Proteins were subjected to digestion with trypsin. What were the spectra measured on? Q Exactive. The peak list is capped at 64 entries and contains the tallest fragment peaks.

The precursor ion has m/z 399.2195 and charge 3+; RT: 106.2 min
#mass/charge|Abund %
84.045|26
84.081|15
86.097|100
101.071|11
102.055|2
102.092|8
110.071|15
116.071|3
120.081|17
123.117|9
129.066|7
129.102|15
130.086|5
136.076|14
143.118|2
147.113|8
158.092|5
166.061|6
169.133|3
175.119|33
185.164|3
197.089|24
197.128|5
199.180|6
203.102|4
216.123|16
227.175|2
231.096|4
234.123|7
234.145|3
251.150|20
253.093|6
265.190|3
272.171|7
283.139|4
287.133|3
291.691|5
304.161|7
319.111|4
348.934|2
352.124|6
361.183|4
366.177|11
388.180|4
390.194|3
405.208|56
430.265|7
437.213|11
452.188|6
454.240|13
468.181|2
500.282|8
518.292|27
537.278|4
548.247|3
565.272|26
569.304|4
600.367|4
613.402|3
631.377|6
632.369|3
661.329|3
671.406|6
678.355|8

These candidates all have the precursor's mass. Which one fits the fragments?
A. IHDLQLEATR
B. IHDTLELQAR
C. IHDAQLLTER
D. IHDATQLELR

C fits best.

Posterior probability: 99%
Peak annotations: 84.045 imm E-H2O | 86.097 imm L/I | 101.071 imm Q | 102.055 imm E | 110.071 imm H | 158.092 y1-NH3 | 175.119 y1 | 199.180 internal-LL-CO | 203.102 internal-TE-CO | 227.175 internal-LL | 231.096 internal-TE | 251.150 b2 | 253.093 internal-HD | 283.139 b5(2+) | 287.133 y2-NH3 | 304.161 y2 | 366.177 b3 | 388.180 y3-NH3 | 405.208 y3 | 437.213 b4 | 452.188 internal-HDAQ | 500.282 y4-H2O | 518.292 y4 | 537.278 a5 | 548.247 b5-NH3 | 565.272 b5 | 631.377 y5 | 661.329 b6-NH3 | 678.355 b6